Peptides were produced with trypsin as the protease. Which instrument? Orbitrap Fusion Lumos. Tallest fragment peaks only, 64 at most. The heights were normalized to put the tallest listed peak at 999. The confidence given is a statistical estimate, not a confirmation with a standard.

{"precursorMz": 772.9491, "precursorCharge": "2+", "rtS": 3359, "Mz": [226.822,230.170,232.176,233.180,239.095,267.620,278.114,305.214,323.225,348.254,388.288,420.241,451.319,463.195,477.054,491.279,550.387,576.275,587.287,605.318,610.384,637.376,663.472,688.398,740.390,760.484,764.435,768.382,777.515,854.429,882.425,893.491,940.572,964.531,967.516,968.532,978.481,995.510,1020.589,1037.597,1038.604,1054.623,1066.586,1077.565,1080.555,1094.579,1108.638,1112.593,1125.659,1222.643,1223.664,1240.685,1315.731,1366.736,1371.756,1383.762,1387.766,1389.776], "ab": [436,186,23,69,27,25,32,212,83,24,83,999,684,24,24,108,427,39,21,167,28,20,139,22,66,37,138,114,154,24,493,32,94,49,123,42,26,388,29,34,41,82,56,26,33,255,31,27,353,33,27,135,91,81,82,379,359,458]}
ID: [TMTpro]-N[Deamidated]ANYNIVK[TMTpro]
Match confidence: firm, 99%
Runners-up: nothing close
Mods: a TMTpro tag on the N-terminus, deamidation on N1 and a TMTpro tag on K8 | Chemical formula: C57[13C]14H115N13[15N]4O20 | Theoretical neutral mass: 1543.8855 Da | Backbone bonds with an ion: 7 of 7 | Protein match: Peptide methionine sulfoxide reductase MsrA (msrA, Q6MP12) | Stretches of unproven order: none
Explained peaks: 451.32 (y1), 550.39 (y2), 663.47 (y3), 777.52 (y4), 940.57 (y5), 1054.62 (y6), 1125.66 (y7), 420.24 (b1), 491.28 (b2), 605.32 (b3), 768.38 (b4), 882.43 (b5), 995.51 (b6), 1094.58 (b7), 760.48 (y4-NH3), 1037.60 (y6-NH3), 1108.64 (y7-NH3), 978.48 (b6-NH3), 740.39 (a4), 854.43 (a5), 967.52 (a6), 1066.59 (a7), 764.44 (prec-NH3²⁺), 278.11 (NY internal), 463.20 (ANYN internal), 305.21 (intact tag), 1038.60 (y6-NH3 M+1)